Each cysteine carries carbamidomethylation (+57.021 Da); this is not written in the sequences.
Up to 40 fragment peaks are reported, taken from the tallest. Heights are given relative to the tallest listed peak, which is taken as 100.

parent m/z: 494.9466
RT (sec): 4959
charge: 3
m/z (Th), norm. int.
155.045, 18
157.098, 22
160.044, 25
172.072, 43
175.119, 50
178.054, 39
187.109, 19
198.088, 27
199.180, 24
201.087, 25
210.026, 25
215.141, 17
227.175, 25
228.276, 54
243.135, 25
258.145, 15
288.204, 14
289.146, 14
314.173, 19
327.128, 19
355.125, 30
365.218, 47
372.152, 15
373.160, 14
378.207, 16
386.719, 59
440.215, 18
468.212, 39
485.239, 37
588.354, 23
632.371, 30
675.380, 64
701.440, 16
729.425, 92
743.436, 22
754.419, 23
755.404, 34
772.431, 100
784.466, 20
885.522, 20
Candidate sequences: {"GNAELILPSEK[Carbamyl]LR": "90%"}
Share of listed intensity explained: 58%
Bonds covered: 9 of 12
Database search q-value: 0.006
Precursor neutral mass: 1481.818 Da
Stretches of unproven order: G1-N2, A3-E4, E10-K11
Fragment assignments:
m/z 155.05: b2-NH3+
m/z 172.07: b2+
m/z 175.12: y1+
m/z 199.18: internal-LI-CO
m/z 201.09: internal-AE
m/z 215.14: internal-EL-CO
m/z 227.18: internal-LI
m/z 243.14: internal-EL
m/z 288.20: y2+
m/z 314.17: internal-AEL
m/z 355.13: b4-NH3+
m/z 372.15: b4+
m/z 378.21: y6-NH3++
m/z 386.72: y6++
m/z 468.21: b5-NH3+
m/z 485.24: b5+
m/z 588.35: y4+
m/z 675.38: y5+
m/z 754.42: y6-H2O+
m/z 755.40: y6-NH3+
m/z 772.43: y6+
m/z 885.52: y7+

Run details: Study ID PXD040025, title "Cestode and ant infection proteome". Sample: Temnothorax nylanderi. The digestion used trypsin. Setup: Q Exactive HF, HCD.